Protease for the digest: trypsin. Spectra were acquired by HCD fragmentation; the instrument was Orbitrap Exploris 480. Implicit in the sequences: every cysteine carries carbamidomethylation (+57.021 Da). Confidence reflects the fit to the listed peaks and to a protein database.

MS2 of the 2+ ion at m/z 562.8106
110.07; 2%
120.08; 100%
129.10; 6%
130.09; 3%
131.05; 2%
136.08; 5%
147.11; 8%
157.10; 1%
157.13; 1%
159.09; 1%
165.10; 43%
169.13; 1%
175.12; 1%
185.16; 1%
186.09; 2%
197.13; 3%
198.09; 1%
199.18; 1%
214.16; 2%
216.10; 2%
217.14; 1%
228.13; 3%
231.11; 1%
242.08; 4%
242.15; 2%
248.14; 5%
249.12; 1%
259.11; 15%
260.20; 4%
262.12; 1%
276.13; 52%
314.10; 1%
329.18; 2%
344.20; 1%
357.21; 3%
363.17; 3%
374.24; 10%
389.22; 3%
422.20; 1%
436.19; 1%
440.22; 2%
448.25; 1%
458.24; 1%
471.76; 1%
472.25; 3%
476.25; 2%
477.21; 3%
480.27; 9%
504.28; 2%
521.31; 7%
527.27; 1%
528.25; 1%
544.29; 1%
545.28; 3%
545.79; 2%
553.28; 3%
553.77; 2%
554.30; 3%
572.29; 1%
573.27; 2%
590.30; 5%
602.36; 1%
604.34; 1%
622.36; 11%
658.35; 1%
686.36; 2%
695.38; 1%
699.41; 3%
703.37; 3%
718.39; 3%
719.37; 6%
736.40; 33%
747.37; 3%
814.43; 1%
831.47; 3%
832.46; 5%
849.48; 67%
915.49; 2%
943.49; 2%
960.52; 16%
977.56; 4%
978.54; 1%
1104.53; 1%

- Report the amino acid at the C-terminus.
  Residue: lysine (K).

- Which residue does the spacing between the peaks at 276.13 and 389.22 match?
  Observed difference: 113.09. Matching residue: leucine or isoleucine (L/I). Residue mass: 113.08.

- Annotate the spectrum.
  147.11 -> y1 +K, 260.20 -> y2 +L, 374.24 -> y3 +N, 521.31 -> y4 +F, 622.36 -> y5 +T, 736.40 -> y6 +N, 849.48 -> y7 +I, 276.13 -> b2 +FQ, 389.22 -> b3 +I, 129.10 -> y1-H2O, 130.09 -> y1-NH3, 357.21 -> y3-NH3, 504.28 -> y4-NH3, 604.34 -> y5-H2O, 718.39 -> y6-H2O, 719.37 -> y6-NH3, 831.47 -> y7-H2O, 832.46 -> y7-NH3, 960.52 -> y8-NH3, 480.27 -> y8-H2O 2+, 259.11 -> b2-NH3, 248.14 -> a2, 554.30 -> p-NH3 2+, 198.09 -> internal-NT-H2O, 214.16 -> internal-QI-CO, 216.10 -> internal-NT, 228.13 -> internal-IN, 231.11 -> internal-TF-H2O, 242.15 -> internal-QI, 249.12 -> internal-TF, 262.12 -> internal-FN, 329.18 -> internal-INT, 363.17 -> internal-NTF, 476.25 -> internal-INTF, 477.21 -> internal-NTFN, 120.08 -> Imm-F

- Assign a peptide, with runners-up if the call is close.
  FQINTFNLK, firm

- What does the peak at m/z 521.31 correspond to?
  At m/z 521.31 the ion is y4, which denotes the last 4 residues (FNLK), charge 1+.

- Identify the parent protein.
  Lysosome-associated membrane glycoprotein 2 (Lamp2, P17047), residues 348 to 356.

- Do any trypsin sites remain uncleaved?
  No, none.